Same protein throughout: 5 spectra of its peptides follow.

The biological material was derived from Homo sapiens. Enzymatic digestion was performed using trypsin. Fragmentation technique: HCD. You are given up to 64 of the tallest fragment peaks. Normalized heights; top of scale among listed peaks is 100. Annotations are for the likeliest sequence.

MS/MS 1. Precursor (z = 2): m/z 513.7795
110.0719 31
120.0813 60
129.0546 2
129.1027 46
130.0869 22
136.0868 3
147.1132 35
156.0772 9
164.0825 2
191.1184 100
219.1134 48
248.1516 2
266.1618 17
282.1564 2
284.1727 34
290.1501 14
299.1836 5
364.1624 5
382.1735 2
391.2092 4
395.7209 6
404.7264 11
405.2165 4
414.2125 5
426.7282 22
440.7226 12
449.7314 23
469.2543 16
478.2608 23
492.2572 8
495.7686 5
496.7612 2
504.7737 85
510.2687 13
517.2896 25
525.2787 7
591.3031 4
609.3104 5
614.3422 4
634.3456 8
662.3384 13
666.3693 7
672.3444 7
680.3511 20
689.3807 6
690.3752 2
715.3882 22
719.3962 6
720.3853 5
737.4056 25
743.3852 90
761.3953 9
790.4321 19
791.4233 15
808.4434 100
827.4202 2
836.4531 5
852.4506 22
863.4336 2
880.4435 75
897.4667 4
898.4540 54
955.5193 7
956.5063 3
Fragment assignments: imm(H) = 110.07 | imm(F) = 120.08 | y1-18 = 129.10 | y1-17 = 130.09 | y1 = 147.11 | a2 = 191.12 | b2 = 219.11 | y2-18 = 266.16 | y2 = 284.17 | b3 = 290.15 | internal-AAR = 299.18 | internal-PEH = 364.16 | y7-18(2+) = 395.72 | y7(2+) = 404.73 | b8(2+) = 440.72 | y8-18(2+) = 469.25 | y8(2+) = 478.26 | y4-18 = 492.26 | precursor-18(2+) = 504.77 | y4 = 510.27 | b5 = 517.29 | b6 = 614.34 | y5 = 666.37 | a7 = 715.39 | y6-18 = 719.40 | y6-17 = 720.39 | y6 = 737.41 | b7 = 743.39 | y7-18 = 790.43 | y7-17 = 791.42 | y7 = 808.44 | a8 = 852.45 | b8 = 880.44 | y8 = 955.52
Rank 1: AFAARPEHK [firm]

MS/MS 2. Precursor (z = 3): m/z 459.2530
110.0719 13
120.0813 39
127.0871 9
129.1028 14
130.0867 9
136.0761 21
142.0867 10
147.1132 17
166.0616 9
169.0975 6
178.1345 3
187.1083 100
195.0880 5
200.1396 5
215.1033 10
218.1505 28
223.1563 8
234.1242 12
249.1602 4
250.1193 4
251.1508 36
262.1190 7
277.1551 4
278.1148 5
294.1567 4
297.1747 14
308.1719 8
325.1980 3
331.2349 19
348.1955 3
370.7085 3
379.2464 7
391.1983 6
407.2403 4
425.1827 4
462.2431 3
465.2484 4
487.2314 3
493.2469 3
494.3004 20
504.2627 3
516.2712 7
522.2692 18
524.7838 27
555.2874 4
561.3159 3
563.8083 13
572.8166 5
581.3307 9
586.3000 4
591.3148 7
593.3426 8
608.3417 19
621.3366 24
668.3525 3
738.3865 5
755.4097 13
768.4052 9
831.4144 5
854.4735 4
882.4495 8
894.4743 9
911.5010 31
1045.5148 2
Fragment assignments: imm(H) = 110.07 | imm(F) = 120.08 | y1-18 = 129.10 | y1-17 = 130.09 | imm(Y) = 136.08 | y1 = 147.11 | a2 = 187.11 | internal-HG = 195.09 | y2-18 = 200.14 | b2 = 215.10 | y2 = 218.15 | internal-LH-28 = 223.16 | internal-FN-28 = 234.12 | internal-YL-28 = 249.16 | internal-NY-28 = 250.12 | internal-LH = 251.15 | internal-FN = 262.12 | internal-YL = 277.16 | internal-NY = 278.11 | internal-HGV = 294.16 | internal-LHG = 308.17 | y3 = 331.23 | internal-YLA = 348.20 | internal-NYL = 391.20 | internal-VLHG = 407.24 | internal-FNY = 425.18 | b4 = 465.25 | y4 = 494.30 | b5-18 = 504.26 | y9-17(2+) = 516.27 | b5 = 522.27 | y9(2+) = 524.78 | y10-17(2+) = 572.82 | y10(2+) = 581.33 | y5-17 = 591.31 | a6 = 593.34 | y5 = 608.34 | b6 = 621.34 | y6-17 = 738.39 | y6 = 755.41 | b7 = 768.41 | y7 = 854.47 | b8 = 882.45 | y8-17 = 894.47 | y8 = 911.50 | b9 = 1045.51
Rank 1: DVLHGVFNYLAK [firm]

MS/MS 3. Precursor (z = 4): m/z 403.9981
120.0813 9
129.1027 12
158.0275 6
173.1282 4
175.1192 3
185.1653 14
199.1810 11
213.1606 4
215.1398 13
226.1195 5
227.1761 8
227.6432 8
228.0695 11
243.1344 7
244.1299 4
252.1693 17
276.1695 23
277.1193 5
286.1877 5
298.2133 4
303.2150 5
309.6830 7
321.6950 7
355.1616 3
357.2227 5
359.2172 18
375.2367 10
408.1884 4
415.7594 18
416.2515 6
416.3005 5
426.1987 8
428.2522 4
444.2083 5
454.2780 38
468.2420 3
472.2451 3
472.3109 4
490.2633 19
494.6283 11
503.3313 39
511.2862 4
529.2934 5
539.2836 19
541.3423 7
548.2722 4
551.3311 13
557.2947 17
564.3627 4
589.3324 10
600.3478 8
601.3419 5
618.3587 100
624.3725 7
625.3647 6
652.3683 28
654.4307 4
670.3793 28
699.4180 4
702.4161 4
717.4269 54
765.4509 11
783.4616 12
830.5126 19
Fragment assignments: y1-18 = 129.10 | internal-LV-28 = 185.17 | internal-LI-28 = 199.18 | internal-LV = 213.16 | a2 = 215.14 | internal-LI = 227.18 | b2 = 243.13 | internal-DK = 244.13 | y4(2+) = 252.17 | y2-17 = 286.19 | internal-ALI = 298.21 | y2 = 303.22 | y5(2+) = 309.68 | internal-SLR = 357.22 | y6(2+) = 359.22 | y7(2+) = 415.76 | y3 = 416.30 | internal-DKAL = 428.25 | internal-EDKA = 444.21 | b4-18 = 468.24 | y4 = 503.33 | b5-18 = 539.28 | b5 = 557.29 | y10(2+) = 564.36 | y5-18 = 600.35 | y5 = 618.36 | b6-18 = 652.37 | b6 = 670.38 | y6-18 = 699.42 | y6 = 717.43 | b7-18 = 765.45 | b7 = 783.46 | y7 = 830.51
Rank 1: IEDKALILVDSLRK [firm]

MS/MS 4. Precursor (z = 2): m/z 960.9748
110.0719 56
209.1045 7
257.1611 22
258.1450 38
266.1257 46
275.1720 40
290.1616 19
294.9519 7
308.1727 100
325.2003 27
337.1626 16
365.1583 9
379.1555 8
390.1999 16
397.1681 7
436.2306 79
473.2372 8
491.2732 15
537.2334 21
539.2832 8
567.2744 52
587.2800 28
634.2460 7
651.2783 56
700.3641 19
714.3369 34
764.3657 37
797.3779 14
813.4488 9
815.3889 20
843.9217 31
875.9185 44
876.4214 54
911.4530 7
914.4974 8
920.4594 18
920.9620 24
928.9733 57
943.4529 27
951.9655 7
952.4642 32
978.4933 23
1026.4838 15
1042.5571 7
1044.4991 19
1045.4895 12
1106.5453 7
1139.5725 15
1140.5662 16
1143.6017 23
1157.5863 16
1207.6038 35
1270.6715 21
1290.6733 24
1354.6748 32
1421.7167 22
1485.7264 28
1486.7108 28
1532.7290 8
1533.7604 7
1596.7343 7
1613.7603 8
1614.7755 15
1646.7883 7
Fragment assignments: imm(H) = 110.07 | internal-AH = 209.10 | y2-18 = 257.16 | y2-17 = 258.15 | internal-HQ = 266.13 | y2 = 275.17 | b3-18 = 290.16 | b3 = 308.17 | internal-AHQ = 337.16 | y3 = 390.20 | internal-HQM = 397.17 | b4 = 436.23 | y4-64 = 473.24 | y4 = 537.23 | b5 = 567.27 | y5-64 = 587.28 | y5-17 = 634.25 | y5 = 651.28 | y6-64 = 700.36 | b6 = 714.34 | y6 = 764.37 | b7-18 = 797.38 | y7-64 = 813.45 | b7 = 815.39 | y14-64(2+) = 843.92 | y14(2+) = 875.92 | y14(2+) iso1 = 876.42 | y8-64 = 914.50 | precursor-64(2+) = 928.97 | b8 = 943.45 | precursor-18(2+) = 951.97 | precursor-17(2+) = 952.46 | y8 = 978.49 | b9-18 = 1026.48 | y9-64 = 1042.56 | b9 = 1044.50 | y9 = 1106.55 | b10-18 = 1139.57 | b10-17 = 1140.57 | y10-64 = 1143.60 | b10 = 1157.59 | y10 = 1207.60 | b11 = 1270.67 | y11-64 = 1290.67 | y11 = 1354.67 | y12-64 = 1421.72 | y12 = 1485.73 | y13-17 = 1596.73 | y13 = 1613.76 | y13 iso1 = 1614.78 | b14 = 1646.79
Rank 1: VAHQMFTQTLLNM(ox)DQK [firm]

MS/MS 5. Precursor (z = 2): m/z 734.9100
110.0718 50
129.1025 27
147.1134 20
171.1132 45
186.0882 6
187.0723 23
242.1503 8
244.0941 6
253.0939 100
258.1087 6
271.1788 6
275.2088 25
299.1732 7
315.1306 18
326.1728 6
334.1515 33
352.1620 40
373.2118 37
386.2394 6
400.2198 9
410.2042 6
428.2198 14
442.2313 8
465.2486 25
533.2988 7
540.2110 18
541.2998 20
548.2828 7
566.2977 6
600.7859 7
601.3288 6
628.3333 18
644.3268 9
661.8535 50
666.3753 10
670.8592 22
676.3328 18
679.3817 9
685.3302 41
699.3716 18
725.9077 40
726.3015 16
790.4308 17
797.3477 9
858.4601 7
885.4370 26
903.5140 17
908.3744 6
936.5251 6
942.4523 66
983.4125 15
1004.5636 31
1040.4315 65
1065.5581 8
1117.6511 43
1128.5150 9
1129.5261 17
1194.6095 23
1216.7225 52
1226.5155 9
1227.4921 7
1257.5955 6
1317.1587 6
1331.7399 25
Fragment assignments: imm(H) = 110.07 | y1-18 = 129.10 | y1 = 147.11 | b2 = 253.09 | y2 = 275.21 | b3-18 = 334.15 | b3 = 352.16 | y3-18 = 386.24 | b4 = 465.25 | y4 = 533.30 | b5-18 = 548.28 | b5 = 566.30 | y5-18 = 644.33 | b11(2+) = 661.85 | y11(2+) = 666.38 | b6 = 679.38 | precursor-18(2+) = 725.91 | y6 = 790.43 | y7 = 903.51 | b8 = 936.53 | y8 = 1004.56 | b9 = 1065.56 | y9 = 1117.65 | b10 = 1194.61 | y10 = 1216.72 | y11 = 1331.74
Rank 1: HDVLTLKEEEKK [firm]

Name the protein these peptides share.
Caspase-5 (CASP5, P51878).

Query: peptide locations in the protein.
DVLHGVFNYLAK (78-89), HDVLTLKEEEKK (90-101), IEDKALILVDSLRK (108-121), VAHQMFTQTLLNMDQK (124-139), AFAARPEHK (247-255).

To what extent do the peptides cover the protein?
The protein has 434 residues and they cover 63 of them (15%).